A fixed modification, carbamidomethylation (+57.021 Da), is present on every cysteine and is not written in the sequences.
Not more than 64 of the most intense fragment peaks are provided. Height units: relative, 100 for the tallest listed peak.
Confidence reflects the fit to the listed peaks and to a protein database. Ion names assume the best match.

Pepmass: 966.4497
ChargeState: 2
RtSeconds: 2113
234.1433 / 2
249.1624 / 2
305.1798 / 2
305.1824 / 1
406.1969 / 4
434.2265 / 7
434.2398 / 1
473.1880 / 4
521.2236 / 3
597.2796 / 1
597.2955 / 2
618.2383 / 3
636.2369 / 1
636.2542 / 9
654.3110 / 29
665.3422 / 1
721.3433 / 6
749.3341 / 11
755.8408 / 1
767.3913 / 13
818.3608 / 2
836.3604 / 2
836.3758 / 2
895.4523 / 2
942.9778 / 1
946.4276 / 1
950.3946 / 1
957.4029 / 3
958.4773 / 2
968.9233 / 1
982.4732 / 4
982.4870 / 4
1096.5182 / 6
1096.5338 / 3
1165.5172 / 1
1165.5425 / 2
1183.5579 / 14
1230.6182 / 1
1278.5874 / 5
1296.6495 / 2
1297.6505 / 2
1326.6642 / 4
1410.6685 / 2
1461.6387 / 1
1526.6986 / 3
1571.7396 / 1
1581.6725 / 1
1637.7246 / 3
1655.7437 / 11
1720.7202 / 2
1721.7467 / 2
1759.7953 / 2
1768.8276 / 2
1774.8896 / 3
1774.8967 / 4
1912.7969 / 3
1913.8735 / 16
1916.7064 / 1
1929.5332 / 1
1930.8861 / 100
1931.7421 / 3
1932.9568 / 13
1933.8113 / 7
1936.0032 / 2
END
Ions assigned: y2 234.1433, y3 305.1824, y4 434.2265, y5 597.2955, y6 654.3110, y7 767.3913, y8 895.4523, y9 982.4870, y10 1096.5338, y11 1183.5579, y12 1296.6495, y14 1526.6986, y15 1655.7437, y16 1768.8276, b3 406.1969, b4 521.2236, b5 636.2542, b6 749.3341, b7 836.3604, b8 950.3946, b10 1165.5172, b11 1278.5874, y11-18 1165.5425, y15-18 1637.7246, b5-18 618.2383, b7-18 818.3608, a2 249.1624, a6 721.3433, IEDD internal 473.1880, y12 iso1 1297.6505
Match: YIEDDLSNSQIGYEASK
Posterior probability: 0.99
Mods: none
Molecular formula: C83H126N20O33
Calculated mass: 1930.8796 Da
Bond coverage: 15 of 16
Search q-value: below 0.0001

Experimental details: The sample material stems from Chryseobacterium nematophagum. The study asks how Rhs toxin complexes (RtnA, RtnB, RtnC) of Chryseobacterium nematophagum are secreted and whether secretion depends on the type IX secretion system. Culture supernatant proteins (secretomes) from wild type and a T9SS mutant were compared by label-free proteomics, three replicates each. Sample conditions: material: culture supernatant (secreted proteins); time: overnight culture; extract: TCA precipitation. The proteins had been digested by trypsin. Data were collected on timsTOF HT.